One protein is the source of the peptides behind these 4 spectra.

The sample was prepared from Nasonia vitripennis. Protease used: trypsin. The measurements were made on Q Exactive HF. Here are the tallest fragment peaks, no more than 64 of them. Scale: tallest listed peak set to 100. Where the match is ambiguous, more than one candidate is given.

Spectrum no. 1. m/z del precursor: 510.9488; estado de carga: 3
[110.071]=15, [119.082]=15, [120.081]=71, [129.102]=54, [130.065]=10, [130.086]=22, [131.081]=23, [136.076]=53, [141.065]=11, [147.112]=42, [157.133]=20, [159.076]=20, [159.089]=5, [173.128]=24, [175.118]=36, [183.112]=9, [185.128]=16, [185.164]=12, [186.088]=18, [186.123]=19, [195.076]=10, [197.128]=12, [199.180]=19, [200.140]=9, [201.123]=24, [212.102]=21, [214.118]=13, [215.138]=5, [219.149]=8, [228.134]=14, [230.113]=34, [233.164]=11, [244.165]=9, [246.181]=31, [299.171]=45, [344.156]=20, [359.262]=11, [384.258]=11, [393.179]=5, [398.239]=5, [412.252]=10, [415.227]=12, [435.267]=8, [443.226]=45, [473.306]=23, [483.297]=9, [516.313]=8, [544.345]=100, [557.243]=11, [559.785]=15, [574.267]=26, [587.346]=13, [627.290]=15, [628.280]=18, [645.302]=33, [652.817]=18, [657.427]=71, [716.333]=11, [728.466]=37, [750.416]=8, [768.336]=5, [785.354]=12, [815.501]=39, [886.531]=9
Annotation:
m/z 147.112: y1 +K
m/z 246.181: y2 +V
m/z 359.262: y3 +I
m/z 473.306: y4 +N
m/z 544.345: y5 +A
m/z 657.427: y6 +I
m/z 728.466: y7 +A
m/z 815.501: y8 +S
m/z 886.531: y9 +A
m/z 230.113: b2 +TQ
m/z 344.156: b3 +N
m/z 443.226: b4 +V
m/z 574.267: b5 +M
m/z 645.302: b6 +A
m/z 716.333: b7 +A
m/z 129.102: y1-H2O
m/z 130.086: y1-NH3
m/z 212.102: b2-H2O
m/z 557.243: b5-NH3
m/z 627.290: b6-H2O
m/z 628.280: b6-NH3
m/z 785.354: b8-H2O
m/z 415.227: a4
m/z 131.081: int. AS-CO
m/z 141.065: int. AS-H2O
m/z 157.133: int. AI-CO
m/z 159.076: int. AS
m/z 185.128: int. AI
m/z 186.088: int. AN
m/z 186.123: int. NV-CO
m/z 200.140: int. NI-CO
m/z 214.118: int. NV
m/z 228.134: int. NI
m/z 299.171: int. IAN
m/z 398.239: int. ANIV
m/z 412.252: int. IANI
Putative peptide: TQNVMAASAIANIVK
How sure: confident
Alternatives: none found

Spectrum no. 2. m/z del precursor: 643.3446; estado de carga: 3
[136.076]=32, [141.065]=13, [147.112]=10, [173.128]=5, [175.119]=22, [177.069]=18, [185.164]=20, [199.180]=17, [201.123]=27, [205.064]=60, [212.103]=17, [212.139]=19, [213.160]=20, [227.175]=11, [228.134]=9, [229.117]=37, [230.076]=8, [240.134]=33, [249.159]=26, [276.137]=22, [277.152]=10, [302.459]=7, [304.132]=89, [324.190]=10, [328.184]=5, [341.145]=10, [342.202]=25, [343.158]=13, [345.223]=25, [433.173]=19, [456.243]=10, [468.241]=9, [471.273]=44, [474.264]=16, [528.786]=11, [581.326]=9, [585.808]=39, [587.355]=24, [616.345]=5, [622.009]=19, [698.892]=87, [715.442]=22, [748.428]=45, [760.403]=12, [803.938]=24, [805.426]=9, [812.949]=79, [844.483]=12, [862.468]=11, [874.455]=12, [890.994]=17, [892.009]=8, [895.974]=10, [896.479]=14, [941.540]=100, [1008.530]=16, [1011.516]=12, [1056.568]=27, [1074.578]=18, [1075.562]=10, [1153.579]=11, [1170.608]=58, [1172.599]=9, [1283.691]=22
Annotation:
m/z 175.119: y1 +R
m/z 345.223: y3 +GI
m/z 474.264: y4 +E
m/z 587.355: y5 +L
m/z 715.442: y6 +K
m/z 844.483: y7 +E
m/z 941.540: y8 +P
m/z 471.273: y8(2+)
m/z 1056.568: y9 +D
m/z 528.786: y9(2+)
m/z 1170.608: y10 +N
m/z 585.808: y10(2+)
m/z 1283.691: y11 +I
m/z 698.892: y12(2+) +L
m/z 748.428: y13(2+) +V
m/z 812.949: y14(2+) +E
m/z 890.994: y16(2+) +GV
m/z 205.064: b2 +M(ox)G
m/z 304.132: b3 +V
m/z 433.173: b4 +E
m/z 1153.579: y10-NH3
m/z 803.938: y14-H2O(2+)
m/z 141.065: b2-CH4SO
m/z 240.134: b3-CH4SO
m/z 468.241: b5-CH4SO
m/z 581.326: b6-CH4SO
m/z 177.069: a2
m/z 276.137: a3
m/z 622.009: precursor-CH4SO(3+)
m/z 185.164: int. VL-CO
m/z 199.180: int. LI-CO
m/z 201.123: int. VE-CO
m/z 213.160: int. VL
m/z 227.175: int. LI
m/z 228.134: int. IN
m/z 229.117: int. VE
m/z 230.076: int. ND
m/z 324.190: int. EVL-H2O
m/z 328.184: int. VEV
m/z 342.202: int. EVL
m/z 343.158: int. IND
m/z 456.243: int. LIND
Putative peptide: M(ox)GVEVLINDPEKLEGIR
How sure: confident
Alternatives: none found

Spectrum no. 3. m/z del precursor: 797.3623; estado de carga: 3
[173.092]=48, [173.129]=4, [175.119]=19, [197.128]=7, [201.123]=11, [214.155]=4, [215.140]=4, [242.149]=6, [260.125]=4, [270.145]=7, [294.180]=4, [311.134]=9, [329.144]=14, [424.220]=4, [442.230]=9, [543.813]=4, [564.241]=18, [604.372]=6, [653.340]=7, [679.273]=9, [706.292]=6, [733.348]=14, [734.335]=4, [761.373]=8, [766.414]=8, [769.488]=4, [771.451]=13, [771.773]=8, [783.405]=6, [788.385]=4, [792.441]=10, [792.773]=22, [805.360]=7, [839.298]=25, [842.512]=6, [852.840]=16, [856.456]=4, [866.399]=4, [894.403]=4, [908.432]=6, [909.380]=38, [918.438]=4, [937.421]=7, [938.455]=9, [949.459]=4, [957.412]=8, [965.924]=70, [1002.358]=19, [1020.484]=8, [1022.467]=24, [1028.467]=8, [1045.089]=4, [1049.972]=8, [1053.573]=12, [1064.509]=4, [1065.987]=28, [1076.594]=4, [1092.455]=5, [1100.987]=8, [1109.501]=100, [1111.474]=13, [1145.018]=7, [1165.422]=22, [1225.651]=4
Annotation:
m/z 175.119: y1 +R
m/z 564.241: y4 +EME
m/z 679.273: y5 +D
m/z 839.298: y6 +C(cam)
m/z 1002.358: y7 +Y
m/z 1165.422: y8 +Y
m/z 852.840: y13(2+)
m/z 909.380: y14(2+) +L
m/z 965.924: y15(2+) +I
m/z 1022.467: y16(2+) +I
m/z 1065.987: y17(2+) +S
m/z 1109.501: y18(2+) +S
m/z 1145.018: y19(2+) +A
m/z 173.092: b2 +TA
m/z 260.125: b3 +S
m/z 842.512: b8
m/z 1225.651: b12
m/z 957.412: y15-NH3(2+)
m/z 1100.987: y18-NH3(2+)
m/z 329.144: b4-H2O
m/z 442.230: b5-H2O
m/z 173.129: int. SI-CO
m/z 201.123: int. SI
Putative peptide: TASSIILRGPNDYYC(cam)DEMER
How sure: confident
Alternatives: none found

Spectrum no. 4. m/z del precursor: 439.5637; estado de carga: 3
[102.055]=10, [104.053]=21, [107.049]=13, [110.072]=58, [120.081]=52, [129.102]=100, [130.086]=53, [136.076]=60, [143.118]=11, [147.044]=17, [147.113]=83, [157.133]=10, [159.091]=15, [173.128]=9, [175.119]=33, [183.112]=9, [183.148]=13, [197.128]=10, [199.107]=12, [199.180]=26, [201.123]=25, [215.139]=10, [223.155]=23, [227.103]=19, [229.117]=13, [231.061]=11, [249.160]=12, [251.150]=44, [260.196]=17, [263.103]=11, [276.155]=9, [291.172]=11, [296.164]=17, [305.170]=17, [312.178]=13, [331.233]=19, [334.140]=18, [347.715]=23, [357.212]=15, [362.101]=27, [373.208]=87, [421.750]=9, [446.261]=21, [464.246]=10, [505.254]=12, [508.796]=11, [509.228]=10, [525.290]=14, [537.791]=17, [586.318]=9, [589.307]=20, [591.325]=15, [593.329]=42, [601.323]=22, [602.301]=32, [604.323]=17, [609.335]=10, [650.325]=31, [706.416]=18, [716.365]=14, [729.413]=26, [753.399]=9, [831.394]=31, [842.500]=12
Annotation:
m/z 147.113: y1 +K
m/z 276.155: y2 +E
m/z 373.208: y3 +P
m/z 601.323: y5 +LD
m/z 729.413: y6 +K
m/z 842.500: y7 +I
m/z 421.750: y7(2+)
m/z 602.301: y10(2+) +DDM
m/z 229.117: b2 +ID
m/z 716.365: b6
m/z 129.102: y1-H2O
m/z 130.086: y1-NH3
m/z 201.123: a2
m/z 357.212: int. KLD
m/z 362.101: int. DDM
m/z 102.055: imm. E
m/z 104.053: imm. M
Putative peptide: IDDMIKLDPEK
How sure: confident
Alternatives: none found
Looks chimeric with: HLTKEIFDALK [z=3] - b2 251.150, y2 260.196, y3 331.233, y4 446.261, y5 593.329, b5 609.335, y6 706.416

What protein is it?
T-complex protein 1 subunit alpha (100115577, A0A7M7G490).

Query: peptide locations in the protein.
TQNVMAASAIANIVK (22-36), MGVEVLINDPEKLEGIR (251-267), TASSIILRGPNDYYCDEMER (374-393), IDDMIKLDPEK (530-540).

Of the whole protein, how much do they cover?
covered=63; length=557 residues; coverage=11%